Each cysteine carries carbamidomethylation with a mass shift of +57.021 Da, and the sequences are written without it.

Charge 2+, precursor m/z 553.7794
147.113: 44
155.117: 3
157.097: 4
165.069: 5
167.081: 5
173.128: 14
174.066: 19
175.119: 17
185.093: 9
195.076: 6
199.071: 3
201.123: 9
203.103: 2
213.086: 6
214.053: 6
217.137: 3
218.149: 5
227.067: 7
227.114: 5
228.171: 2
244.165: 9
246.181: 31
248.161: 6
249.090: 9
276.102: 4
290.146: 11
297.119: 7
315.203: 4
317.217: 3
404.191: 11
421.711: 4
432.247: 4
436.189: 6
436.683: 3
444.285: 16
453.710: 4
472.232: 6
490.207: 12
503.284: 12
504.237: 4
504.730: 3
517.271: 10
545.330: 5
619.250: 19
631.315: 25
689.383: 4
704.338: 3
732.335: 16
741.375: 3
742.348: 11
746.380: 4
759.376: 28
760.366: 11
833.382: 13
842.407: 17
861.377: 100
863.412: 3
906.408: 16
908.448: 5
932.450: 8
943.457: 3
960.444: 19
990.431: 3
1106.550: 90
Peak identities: 147.113 is y1, 246.181 is y2, 863.412 is y7, 490.207 is b4, 619.250 is b5, 732.335 is b6, 861.377 is b7, 960.444 is b8, 228.171 is y2-H2O, 227.114 is b2-NH3, 704.338 is a6, 833.382 is a7, 932.450 is a8, 1106.550 is parent
Plausible peptides:
- SRMDELEVK [very strong]
Mods: none | Chemical formula: C45H79N13O17S | Calculated mass: 1105.5438 Da | Precursor error: +0.4 ppm | Bonds covered: 6 of 8 | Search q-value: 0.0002 | From protein: SRRM2 protein homolog rsr-2 (rsr-2, Q9U213) | Location: 355-363 | Organism: Caenorhabditis elegans | Observed mass: 1105.544 Da

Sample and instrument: The sample material stems from Caenorhabditis elegans. RNA pulldown study to find proteins that read 5-methylcytosine (m5C) and its oxidised derivatives (hm5C, hm5Cm, f5C) in C. elegans. Biotinylated RNA baits carrying modified cytosines in single-strand, double-strand and loop contexts were incubated with whole-worm lysates from gravid adults, with beads-only and unmodified-C baits as controls, in biological triplicate. For digestion, trypsin was used. Spectra from Q Exactive. Fragment peaks have been charge-reduced to 1+ wherever their charge could be determined.